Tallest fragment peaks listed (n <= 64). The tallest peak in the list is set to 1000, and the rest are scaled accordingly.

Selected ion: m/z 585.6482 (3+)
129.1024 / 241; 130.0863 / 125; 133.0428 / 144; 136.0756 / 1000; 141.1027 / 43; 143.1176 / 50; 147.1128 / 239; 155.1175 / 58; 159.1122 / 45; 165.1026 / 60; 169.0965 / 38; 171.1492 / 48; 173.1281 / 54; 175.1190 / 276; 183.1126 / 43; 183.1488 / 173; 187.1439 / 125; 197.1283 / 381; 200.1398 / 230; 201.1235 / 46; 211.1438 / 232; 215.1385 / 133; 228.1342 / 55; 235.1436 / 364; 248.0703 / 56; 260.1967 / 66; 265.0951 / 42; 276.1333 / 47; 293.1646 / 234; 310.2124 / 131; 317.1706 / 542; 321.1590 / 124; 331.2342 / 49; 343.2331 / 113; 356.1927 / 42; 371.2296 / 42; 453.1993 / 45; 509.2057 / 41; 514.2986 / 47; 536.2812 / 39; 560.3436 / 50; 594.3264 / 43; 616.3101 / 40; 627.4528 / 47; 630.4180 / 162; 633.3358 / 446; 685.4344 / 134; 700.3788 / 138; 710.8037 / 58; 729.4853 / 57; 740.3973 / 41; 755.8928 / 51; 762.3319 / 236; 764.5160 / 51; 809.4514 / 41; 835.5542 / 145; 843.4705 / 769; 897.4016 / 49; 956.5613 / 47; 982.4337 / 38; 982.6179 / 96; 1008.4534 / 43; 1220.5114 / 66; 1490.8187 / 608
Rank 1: NLQPASEYTVSLVAIK, carrying a sodium ion in place of a proton (+21.982 Da) at an undetermined site - 90%
Protein: Fibronectin (FN1, P02751); Position in protein: 1055-1070; Protein's organism: Homo sapiens; Observed mass: 1753.923 Da
Fragment matches:
129.1024 / 241 y1-H2O; 130.0863 / 125 y1-NH3; 133.0428 / 144 none; 136.0756 / 1000 immonium Y; 141.1027 / 43 none; 143.1176 / 50 none; 147.1128 / 239 y1; 155.1175 / 58 none; 159.1122 / 45 none; 165.1026 / 60 none; 169.0965 / 38 none; 171.1492 / 48 none; 173.1281 / 54 none; 175.1190 / 276 none; 183.1126 / 43 none; 183.1488 / 173 none; 187.1439 / 125 none; 197.1283 / 381 none; 200.1398 / 230 a2; 201.1235 / 46 none; 211.1438 / 232 none; 215.1385 / 133 none; 228.1342 / 55 b2; 235.1436 / 364 none; 248.0703 / 56 none; 260.1967 / 66 y2; 265.0951 / 42 none; 276.1333 / 47 none; 293.1646 / 234 none; 310.2124 / 131 none; 317.1706 / 542 none; 321.1590 / 124 none; 331.2342 / 49 y3; 343.2331 / 113 none; 356.1927 / 42 b3; 371.2296 / 42 internal SLVA; 453.1993 / 45 none; 509.2057 / 41 none; 514.2986 / 47 none; 536.2812 / 39 none; 560.3436 / 50 none; 594.3264 / 43 none; 616.3101 / 40 none; 627.4528 / 47 none; 630.4180 / 162 y6; 633.3358 / 446 none; 685.4344 / 134 none; 700.3788 / 138 y13++; 710.8037 / 58 none; 729.4853 / 57 y7; 740.3973 / 41 none; 755.8928 / 51 y14-NH3++; 762.3319 / 236 b7; 764.5160 / 51 none; 809.4514 / 41 none; 835.5542 / 145 none; 843.4705 / 769 none; 897.4016 / 49 none; 956.5613 / 47 none; 982.4337 / 38 none; 982.6179 / 96 none; 1008.4534 / 43 none; 1220.5114 / 66 none; 1490.8187 / 608 none

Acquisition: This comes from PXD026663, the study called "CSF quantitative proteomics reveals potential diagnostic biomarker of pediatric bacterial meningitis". Species sampled: Homo sapiens. The protease here was trypsin. MS instrument: Q Exactive. Charge deconvolution was applied to those fragments whose charge was readable.